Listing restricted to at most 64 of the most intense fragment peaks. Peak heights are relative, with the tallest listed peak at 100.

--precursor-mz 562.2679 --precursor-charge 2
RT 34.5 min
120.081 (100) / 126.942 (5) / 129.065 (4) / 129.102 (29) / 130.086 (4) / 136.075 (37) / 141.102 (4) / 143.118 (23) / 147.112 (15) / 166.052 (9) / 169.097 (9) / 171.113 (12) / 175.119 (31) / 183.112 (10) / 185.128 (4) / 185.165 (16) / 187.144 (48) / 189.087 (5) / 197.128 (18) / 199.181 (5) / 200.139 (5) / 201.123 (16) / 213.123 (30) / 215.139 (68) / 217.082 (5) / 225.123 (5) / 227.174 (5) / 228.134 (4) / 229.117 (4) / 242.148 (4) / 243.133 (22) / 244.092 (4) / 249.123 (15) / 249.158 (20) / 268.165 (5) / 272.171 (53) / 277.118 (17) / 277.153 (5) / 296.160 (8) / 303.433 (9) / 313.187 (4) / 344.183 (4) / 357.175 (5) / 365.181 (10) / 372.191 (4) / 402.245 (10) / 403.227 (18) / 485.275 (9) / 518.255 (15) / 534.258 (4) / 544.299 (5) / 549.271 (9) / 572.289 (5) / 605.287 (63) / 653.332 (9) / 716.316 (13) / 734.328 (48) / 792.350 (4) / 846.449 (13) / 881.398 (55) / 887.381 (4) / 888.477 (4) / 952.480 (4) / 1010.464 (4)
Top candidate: ELFESDLDR, probability 0.95
Modifications: none | Mass error: +1.7 ppm | Intensity explained: 50% | Precursor neutral mass: 1122.521 Da | Order not shown by the fragments: E1-L2, L7-D8
Fragment assignments: 120.081 Imm-F, 175.119 y1, 189.087 int ES-CO, 201.123 int DL-CO, 215.139 a2, 217.082 int ES, 225.123 b2-H2O, 229.117 int DL, 243.133 b2, 249.123 int FE-CO, 277.118 int FE, 372.191 b3-H2O, 403.227 y3, 518.255 y4, 605.287 y5, 716.316 y6-H2O, 734.328 y6, 881.398 y7

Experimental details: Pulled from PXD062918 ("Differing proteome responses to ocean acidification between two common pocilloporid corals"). Taxon: Stylophora pistillata. Sample conditions: material: whole body tissue; treatment: seawater pCO2 ~940 ppm; time: 62 days; medium: seawater at 28 C; method: Q Exactive HF, label-free. The proteins underwent trypsin digestion. These are HCD spectra.